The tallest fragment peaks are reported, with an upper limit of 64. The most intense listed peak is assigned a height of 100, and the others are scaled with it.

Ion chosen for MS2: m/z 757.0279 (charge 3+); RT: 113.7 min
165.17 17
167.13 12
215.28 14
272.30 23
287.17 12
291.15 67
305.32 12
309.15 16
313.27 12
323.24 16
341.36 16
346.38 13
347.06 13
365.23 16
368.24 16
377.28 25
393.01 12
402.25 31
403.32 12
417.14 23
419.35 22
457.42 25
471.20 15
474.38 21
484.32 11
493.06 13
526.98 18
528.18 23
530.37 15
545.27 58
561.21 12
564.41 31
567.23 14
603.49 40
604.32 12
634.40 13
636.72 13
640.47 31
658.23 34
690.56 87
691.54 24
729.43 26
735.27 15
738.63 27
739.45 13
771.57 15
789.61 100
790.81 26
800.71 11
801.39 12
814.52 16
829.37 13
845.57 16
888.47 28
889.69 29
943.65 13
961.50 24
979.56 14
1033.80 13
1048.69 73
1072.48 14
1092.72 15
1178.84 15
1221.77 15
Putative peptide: QSEEAISSM[Oxidation]LEC[Carbamidomethyl]VVSALQSGK [99%]
Modified residues: oxidation on M9 and carbamidomethylation on C12
Monoisotopic mass: 2268.0614 Da
Precursor error: +0.2 ppm
Intensity explained: 47%
Backbone bonds with an ion: 13 of 20
Source protein: DNA-binding protein HU (hup, Q9RZ89)
Residues: 53-73
Stretches of unproven order: Q1-E4, S7-M9, A16-L17, G20-K21
Fragment matches: 291.15 [y3 +SGK], 419.35 [y4 +Q], 603.49 [y6 +AL], 690.56 [y7 +S], 789.61 [y8 +V], 888.47 [y9 +V], 1048.69 [y10 +C[Carbamidomethyl]], 474.38 [b4], 545.27 [b5 +A], 658.23 [b6 +I], 979.56 [b9 +SSM[Oxidation]], 1092.72 [b10 +L], 1221.77 [b11 +E], 1033.80 [b19^2+], 771.57 [y8-H2O], 640.47 [b6-H2O], 814.52 [b8-H2O], 961.50 [b9-H2O], 604.32 [y6 isotope]

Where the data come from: Enzyme: trypsin. Dissociation method: HCD. The fragment scans are low resolution (about ±0.5 m/z).